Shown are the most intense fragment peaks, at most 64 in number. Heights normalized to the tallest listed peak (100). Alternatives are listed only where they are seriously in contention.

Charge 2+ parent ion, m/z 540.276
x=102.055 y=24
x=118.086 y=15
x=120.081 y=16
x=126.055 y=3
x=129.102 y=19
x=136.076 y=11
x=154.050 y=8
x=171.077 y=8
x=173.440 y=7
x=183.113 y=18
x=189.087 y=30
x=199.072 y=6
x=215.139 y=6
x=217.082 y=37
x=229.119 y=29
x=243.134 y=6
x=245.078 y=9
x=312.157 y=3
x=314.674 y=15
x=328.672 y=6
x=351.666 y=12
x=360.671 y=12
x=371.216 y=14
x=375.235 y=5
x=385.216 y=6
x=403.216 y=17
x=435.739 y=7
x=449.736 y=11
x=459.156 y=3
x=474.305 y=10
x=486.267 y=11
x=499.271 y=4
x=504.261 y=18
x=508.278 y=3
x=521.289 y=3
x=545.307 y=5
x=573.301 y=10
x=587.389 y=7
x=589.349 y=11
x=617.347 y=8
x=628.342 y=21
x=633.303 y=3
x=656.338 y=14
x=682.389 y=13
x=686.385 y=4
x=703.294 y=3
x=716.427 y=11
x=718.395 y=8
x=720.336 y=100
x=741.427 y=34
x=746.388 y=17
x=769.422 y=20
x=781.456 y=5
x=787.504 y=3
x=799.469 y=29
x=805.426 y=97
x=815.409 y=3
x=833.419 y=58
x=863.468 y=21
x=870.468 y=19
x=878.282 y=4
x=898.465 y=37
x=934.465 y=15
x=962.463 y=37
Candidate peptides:
#1 SELRSM(+15.99)LEV | very high
Molecular formula: C44H78N12O17S
Calculated mass: 1078.5329 Da
Explained intensity: 63%
Bond coverage: 6 of 8
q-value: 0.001
Neutral mass: 1078.537 Da
Order not fixed by the main ion series: S1-E2, L3-R4
Peak assignments: E immonium (102.055), y1+ (118.086), a2+ (189.087), b2-H2O+ (199.072), b2+ (217.082), y2-H2O+ (229.119), b3-H2O+ (312.157), b6-H2O++ (351.666), b6++ (360.671), b4+ (486.267), internal LRSM(+15.99) (504.261), precursor-CH4SO++ (508.278), a5+ (545.307), b5+ (573.301), b6-CH4SO+ (656.338), y6-CH4SO+ (686.385), b6+ (720.336), b7-CH4SO+ (769.422), y7-CH4SO+ (799.469), a7+ (805.426), b7-H2O+ (815.409), b7+ (833.419), y7+ (863.468), b8-CH4SO+ (898.465), a8+ (934.465), b8+ (962.463)

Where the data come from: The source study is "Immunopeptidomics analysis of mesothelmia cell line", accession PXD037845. The sample material stems from Homo sapiens. Measurement was carried out with no protease digestion. Source instrument: Orbitrap Fusion.